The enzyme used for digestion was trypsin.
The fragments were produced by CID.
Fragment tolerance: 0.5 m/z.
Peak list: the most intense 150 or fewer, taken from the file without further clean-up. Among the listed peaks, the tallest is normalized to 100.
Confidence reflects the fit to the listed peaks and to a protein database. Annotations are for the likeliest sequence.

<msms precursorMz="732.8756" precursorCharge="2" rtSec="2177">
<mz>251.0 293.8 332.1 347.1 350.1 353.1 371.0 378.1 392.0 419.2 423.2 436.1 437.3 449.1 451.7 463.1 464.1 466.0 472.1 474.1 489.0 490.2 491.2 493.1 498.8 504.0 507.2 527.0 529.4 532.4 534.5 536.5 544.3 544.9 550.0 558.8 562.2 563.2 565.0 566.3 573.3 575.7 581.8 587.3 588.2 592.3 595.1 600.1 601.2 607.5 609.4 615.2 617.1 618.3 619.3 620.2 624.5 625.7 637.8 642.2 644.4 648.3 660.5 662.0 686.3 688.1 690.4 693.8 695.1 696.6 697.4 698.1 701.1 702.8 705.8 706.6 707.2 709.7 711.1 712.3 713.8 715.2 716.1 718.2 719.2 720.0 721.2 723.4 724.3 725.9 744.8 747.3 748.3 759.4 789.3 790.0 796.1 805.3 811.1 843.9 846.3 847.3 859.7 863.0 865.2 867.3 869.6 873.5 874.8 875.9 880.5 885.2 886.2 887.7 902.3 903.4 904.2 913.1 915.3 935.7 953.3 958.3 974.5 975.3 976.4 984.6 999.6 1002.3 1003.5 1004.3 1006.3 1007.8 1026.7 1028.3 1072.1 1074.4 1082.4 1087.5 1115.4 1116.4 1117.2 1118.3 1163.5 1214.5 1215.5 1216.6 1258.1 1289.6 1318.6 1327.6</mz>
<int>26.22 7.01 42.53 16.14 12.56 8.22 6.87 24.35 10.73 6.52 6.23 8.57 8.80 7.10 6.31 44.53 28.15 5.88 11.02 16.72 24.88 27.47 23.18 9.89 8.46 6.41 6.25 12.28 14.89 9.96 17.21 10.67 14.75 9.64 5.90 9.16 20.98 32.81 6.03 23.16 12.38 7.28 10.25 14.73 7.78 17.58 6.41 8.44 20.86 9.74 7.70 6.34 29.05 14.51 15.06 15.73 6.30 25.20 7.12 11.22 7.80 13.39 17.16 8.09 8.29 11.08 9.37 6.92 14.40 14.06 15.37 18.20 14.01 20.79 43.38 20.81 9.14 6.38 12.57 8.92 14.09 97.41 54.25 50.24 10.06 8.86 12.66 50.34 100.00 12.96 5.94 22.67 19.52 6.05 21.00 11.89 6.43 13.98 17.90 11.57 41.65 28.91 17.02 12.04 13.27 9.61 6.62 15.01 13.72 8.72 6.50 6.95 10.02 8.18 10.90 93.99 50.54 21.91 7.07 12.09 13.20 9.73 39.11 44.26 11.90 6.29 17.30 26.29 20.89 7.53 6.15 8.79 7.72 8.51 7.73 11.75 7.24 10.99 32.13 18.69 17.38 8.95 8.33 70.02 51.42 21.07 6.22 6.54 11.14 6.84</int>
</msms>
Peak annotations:
ion	m/z
y4+	489.0
y5+	617.1
y6+	718.2
y7+	789.3
y8+	846.3
y9+	903.4
y10+	974.5
y11+	1087.5
b3+	378.1
b5+	562.2
b6+	619.3
b8+	747.3
y9-H2O+	885.2
b6-H2O+	601.2
b10-H2O+	958.3
a3+	350.1
a4+	463.1
b5-H2O+ or y11++	544.3
prec-H2O++	723.4
y6+ iso1	719.2
y8+ iso1	847.3
y9+ iso1	904.2
Sequence: VDYIAGGATQNSIR
Est. probability: 99%
Mods: none
Precursor error: -0.1 ppm
Explained intensity: 25%
Bonds covered: 8 of 13
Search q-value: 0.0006
Stretches of unproven order: V1-Y3, N11-R14